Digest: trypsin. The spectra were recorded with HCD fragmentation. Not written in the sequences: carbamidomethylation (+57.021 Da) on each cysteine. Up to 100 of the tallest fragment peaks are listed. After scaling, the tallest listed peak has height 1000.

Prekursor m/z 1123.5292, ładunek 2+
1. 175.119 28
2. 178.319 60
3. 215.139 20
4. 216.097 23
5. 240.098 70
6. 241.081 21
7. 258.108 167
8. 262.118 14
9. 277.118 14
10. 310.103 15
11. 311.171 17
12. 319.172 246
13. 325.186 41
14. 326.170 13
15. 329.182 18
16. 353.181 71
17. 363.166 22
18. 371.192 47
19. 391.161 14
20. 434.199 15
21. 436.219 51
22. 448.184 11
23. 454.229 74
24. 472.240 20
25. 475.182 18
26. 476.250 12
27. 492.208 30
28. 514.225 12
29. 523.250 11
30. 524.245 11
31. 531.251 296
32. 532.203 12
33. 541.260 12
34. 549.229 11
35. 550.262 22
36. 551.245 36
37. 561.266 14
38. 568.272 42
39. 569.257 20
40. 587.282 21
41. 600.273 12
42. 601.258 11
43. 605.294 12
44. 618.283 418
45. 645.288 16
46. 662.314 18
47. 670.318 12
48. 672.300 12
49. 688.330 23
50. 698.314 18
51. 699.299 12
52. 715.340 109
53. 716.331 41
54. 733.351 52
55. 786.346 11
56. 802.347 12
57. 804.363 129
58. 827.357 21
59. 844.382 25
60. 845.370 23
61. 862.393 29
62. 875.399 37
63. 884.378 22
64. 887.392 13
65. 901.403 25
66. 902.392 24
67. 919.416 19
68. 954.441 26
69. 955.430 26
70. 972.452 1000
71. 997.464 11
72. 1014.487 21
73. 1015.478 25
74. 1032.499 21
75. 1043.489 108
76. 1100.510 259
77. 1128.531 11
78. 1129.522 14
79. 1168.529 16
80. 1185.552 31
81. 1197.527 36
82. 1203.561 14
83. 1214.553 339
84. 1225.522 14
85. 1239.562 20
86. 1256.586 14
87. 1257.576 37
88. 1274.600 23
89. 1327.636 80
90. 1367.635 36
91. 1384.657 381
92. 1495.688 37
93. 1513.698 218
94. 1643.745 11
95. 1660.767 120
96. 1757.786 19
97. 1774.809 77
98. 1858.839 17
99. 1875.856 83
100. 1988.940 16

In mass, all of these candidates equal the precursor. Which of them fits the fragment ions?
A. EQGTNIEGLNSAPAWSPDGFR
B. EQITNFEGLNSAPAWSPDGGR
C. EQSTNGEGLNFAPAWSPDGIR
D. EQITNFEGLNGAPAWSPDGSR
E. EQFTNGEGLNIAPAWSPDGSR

D
Matched b and y ions stand at 5 for A, 17 for B, 3 for C, 27 for D and 13 for E.

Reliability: very strong, 99%
Fragment assignments:
- y1, 175.119
- y3, 319.172
- y4, 434.199
- y5, 531.251
- y6, 618.283
- y7, 804.363
- y8, 875.399
- y9, 972.452
- y10, 1043.489
- y11, 1100.510
- y12, 1214.553
- y13, 1327.636
- y14, 1384.657
- y15, 1513.698
- y16, 1660.767
- y17, 1774.809
- y18, 1875.856
- y19, 1988.940
- b2, 258.108
- b3, 371.192
- b4, 472.240
- b6, 733.351
- b7, 862.393
- b8, 919.416
- b9, 1032.499
- b11, 1203.561
- b12, 1274.600
- y5-NH3, 514.225
- y6-H2O, 600.273
- y6-NH3, 601.258
- y7-H2O, 786.346
- y9-H2O, 954.441
- y9-NH3, 955.430
- y12-NH3, 1197.527
- y14-NH3, 1367.635
- y15-H2O, 1495.688
- y16-NH3, 1643.745
- y17-NH3, 1757.786
- y18-NH3, 1858.839
- b2-H2O, 240.098
- b2-NH3, 241.081
- b3-H2O, 353.181
- b4-H2O, 454.229
- b5-H2O, 568.272
- b5-NH3, 569.257
- b6-H2O, 715.340
- b7-H2O, 844.382
- b7-NH3, 845.370
- b8-H2O, 901.403
- b8-NH3, 902.392
- b9-H2O, 1014.487
- b9-NH3, 1015.478
- b10-H2O, 1128.531
- b10-NH3, 1129.522
- b11-H2O, 1185.552
- b12-H2O, 1256.586
- b12-NH3, 1257.576
- internal IT, 215.139
- internal TN, 216.097
- internal NF, 262.118
- internal FE, 277.118
- internal ITN-H2O, 311.171
- internal ITN, 329.182
- internal TNF, 363.166
- internal NFE, 391.161
- internal NFEG, 448.184
- internal ITNF, 476.250
- internal TNFE, 492.208